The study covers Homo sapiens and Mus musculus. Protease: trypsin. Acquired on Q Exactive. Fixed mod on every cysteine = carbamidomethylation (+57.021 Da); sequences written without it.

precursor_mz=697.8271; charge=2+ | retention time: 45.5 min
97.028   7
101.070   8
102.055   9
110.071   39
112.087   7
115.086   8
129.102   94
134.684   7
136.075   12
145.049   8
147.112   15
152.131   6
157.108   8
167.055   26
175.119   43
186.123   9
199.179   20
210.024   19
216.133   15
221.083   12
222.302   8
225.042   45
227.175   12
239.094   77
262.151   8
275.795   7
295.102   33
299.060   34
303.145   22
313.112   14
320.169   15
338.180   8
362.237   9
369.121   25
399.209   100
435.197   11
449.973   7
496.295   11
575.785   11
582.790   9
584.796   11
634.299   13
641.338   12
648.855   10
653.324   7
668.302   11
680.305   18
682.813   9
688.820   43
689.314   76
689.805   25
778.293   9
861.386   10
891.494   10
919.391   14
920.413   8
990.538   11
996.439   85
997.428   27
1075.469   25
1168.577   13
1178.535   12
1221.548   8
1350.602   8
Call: YRDVSPYDHSR
Estimated confidence: near certain
Chemical formula: C60H87N19O20; Calculated mass: 1393.6375 Da; Bond coverage: 6 of 10; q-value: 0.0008; Measured neutral mass: 1393.640 Da
Fragment assignments:
- H immonium, 110.071
- R-NH3 immonium, 112.087
- Y immonium, 136.075
- y1-H2O, 157.108
- y1, 175.119
- y2, 262.151
- b2-NH3, 303.145
- b2, 320.169
- y3, 399.209
- b3, 435.197
- precursor-H2O++, 688.820
- precursor-NH3++, 689.314
- y7, 861.386
- b8, 996.439
- y9, 1075.469